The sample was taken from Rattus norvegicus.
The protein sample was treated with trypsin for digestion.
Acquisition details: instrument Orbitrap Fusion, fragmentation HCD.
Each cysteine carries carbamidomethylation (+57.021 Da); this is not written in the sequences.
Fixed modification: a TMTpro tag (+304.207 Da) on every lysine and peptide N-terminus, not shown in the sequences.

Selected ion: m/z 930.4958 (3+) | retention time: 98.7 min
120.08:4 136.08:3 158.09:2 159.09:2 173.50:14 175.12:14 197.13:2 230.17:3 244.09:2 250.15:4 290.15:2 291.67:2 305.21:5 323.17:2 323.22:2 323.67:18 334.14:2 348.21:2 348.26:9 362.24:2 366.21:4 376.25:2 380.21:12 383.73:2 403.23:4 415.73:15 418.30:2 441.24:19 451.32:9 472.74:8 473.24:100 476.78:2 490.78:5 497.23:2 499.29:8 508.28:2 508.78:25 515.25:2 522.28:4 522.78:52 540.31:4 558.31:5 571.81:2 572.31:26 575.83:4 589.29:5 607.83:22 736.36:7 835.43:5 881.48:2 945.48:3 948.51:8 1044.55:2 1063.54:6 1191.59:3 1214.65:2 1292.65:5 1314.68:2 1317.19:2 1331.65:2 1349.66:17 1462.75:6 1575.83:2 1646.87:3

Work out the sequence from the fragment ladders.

Precursor record: m/z 930.4958 | charge 3+ | neutral mass 2788.466 Da.

Reading from the C-terminal end, the y series starts at water plus a proton (19.018):
y1 175.12: +156.10 = R
y2 290.15: +115.03 = D
y3 403.23: +113.08 = L/I
y? 589.29: +186.06 = a mass that would fit W, or A + D, or E + G
y? 736.36: +147.07 = F
y? 835.43: +99.07 = V
y? 948.51: +113.08 = L/I
y? 1063.54: +115.03 = D
y? 1191.59: +128.05 = Q
y? 1292.65: +101.06 = T
y? 1349.66: +57.01 = G
y? 1462.75: +113.09 = L/I
y? 1575.83: +113.08 = L/I
y? 1646.87: +71.04 = A
What is left from the last y ion to MH+: 1142.60 = a gap of unknown composition

b-ion series, N-terminus onward, starting at 1.007 (a proton):
b1 362.24: +361.23 = G with the terminal +304.21
b2 499.29: +137.05 = H
b? 945.48: +446.19 = a gap of unknown composition
b? 1044.55: +99.07 = V
b? 1214.65: +170.10 = a mass that would fit A + V, or G + L/I

b 1044.55 plus y 1646.87 differs from the neutral mass plus two protons by 99.06 = V

Result: GH[gap 446.19]VVALLGTQDLVF[gap 186.06]LDR, incomplete where a mass is shown. L is written for L/I.

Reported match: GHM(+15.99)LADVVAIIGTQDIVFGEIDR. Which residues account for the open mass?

Gap 446.19 -> M(+15.99)LAD (446.184)
Gap 186.06 -> GE (186.064)
Whole peptide: calculated 2788.475 Da, measured 2788.466.

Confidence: confident
Assignments:
| m/z | ion |
|---|---|
| 120.08 | imm. F |
| 158.09 | y1-17 |
| 175.12 | y1 |
| 244.09 | internal-QD |
| 250.15 | b2^2 |
| 290.15 | y2 |
| 305.21 | whole tag |
| 323.67 | b3^2 |
| 334.14 | internal-FGE |
| 362.24 | b1 |
| 380.21 | b4^2 |
| 403.23 | y3 |
| 415.73 | b5^2 |
| 473.24 | b6^2 |
| 499.29 | b2 |
| 515.25 | y4-17 |
| 522.78 | b7^2 |
| 572.31 | b8^2 |
| 589.29 | y5 |
| 607.83 | b9^2 |
| 736.36 | y6 |
| 835.43 | y7 |
| 881.48 | b6-64 |
| 945.48 | b6 |
| 948.51 | y8 |
| 1044.55 | b7 |
| 1063.54 | y9 |
| 1191.59 | y10 |
| 1214.65 | b9 |
| 1292.65 | y11 |
| 1331.65 | y12-18 |
| 1349.66 | y12 |
| 1462.75 | y13 |
| 1575.83 | y14 |
| 1646.87 | y15 |